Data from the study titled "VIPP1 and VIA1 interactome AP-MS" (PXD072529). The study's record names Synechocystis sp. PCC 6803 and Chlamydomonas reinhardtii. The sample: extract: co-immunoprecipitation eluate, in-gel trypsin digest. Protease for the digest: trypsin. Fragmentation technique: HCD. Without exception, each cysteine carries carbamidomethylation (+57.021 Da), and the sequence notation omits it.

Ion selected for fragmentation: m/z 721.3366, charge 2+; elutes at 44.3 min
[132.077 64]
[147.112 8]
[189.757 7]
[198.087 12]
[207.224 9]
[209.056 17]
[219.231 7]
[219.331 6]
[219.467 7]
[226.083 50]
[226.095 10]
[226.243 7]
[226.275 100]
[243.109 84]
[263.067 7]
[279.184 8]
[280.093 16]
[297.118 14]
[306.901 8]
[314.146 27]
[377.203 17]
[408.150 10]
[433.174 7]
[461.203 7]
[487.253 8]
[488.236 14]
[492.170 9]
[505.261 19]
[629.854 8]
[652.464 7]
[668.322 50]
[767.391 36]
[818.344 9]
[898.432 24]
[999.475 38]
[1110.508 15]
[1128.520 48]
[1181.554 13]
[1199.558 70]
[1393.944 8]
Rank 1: NQAETMVYQTEK - almost certain
Mods: none
Theoretical neutral mass: 1440.6555 Da
Explained intensity: 62%
Bond coverage: 9 of 11
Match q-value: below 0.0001
Neutral mass: 1440.659 Da
Stretches of unproven order: N1-Q2, T10-E11
Labelled peaks: y1 = 147.112, b2-NH3 = 226.083, b2 = 243.109, b3-NH3 = 297.118, b3 = 314.146, y3 = 377.203, int AETM = 433.174, int ETMV = 461.203, y4-H2O = 487.253, y4-NH3 = 488.236, y4 = 505.261, y5 = 668.322, y6 = 767.391, y7 = 898.432, y8 = 999.475, y9-H2O = 1110.508, y9 = 1128.520, y10-H2O = 1181.554, y10 = 1199.558